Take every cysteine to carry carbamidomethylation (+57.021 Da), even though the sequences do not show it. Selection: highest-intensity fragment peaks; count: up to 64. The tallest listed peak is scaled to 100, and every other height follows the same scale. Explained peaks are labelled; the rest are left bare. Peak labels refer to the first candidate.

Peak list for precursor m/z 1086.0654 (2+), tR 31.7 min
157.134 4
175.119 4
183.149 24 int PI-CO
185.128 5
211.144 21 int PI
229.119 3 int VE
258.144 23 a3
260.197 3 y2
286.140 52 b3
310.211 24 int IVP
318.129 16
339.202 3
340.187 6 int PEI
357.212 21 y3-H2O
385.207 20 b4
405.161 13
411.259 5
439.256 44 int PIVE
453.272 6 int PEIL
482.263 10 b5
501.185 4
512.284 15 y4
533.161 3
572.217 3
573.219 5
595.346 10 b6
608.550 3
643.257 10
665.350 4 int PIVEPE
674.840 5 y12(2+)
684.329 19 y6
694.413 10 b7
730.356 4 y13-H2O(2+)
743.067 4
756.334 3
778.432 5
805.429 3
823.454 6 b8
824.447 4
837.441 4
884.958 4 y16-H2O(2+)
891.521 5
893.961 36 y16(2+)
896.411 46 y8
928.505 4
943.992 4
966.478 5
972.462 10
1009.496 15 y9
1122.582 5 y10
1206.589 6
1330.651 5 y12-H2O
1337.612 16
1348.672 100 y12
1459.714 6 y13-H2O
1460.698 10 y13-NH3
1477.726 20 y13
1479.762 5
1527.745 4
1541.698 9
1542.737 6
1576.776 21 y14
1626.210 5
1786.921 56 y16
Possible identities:
- N[+0.9840]GIVPIVEPEILPDGDHDLK: 99%
Molecular formula: C97H155N23O33
Calculated monoisotopic mass: 2170.1158 Da
Explained intensity: 79%
Cleavages seen: 12 of 19
Measured neutral mass: 2170.116 Da
Order not shown by the fragments: N1-I3, P9-E10, P13-D14, G15-D16, H17-D18, L19-K20

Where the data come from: The sample analysed here came from Homo sapiens. Experimental condition: run type: fraction series; strain: Hep3B; material: cells; health: hepatocellular carcinoma; method: Q Exactive, data-dependent LC-MS/MS; fraction: fraction 23. Fragmentation method: HCD.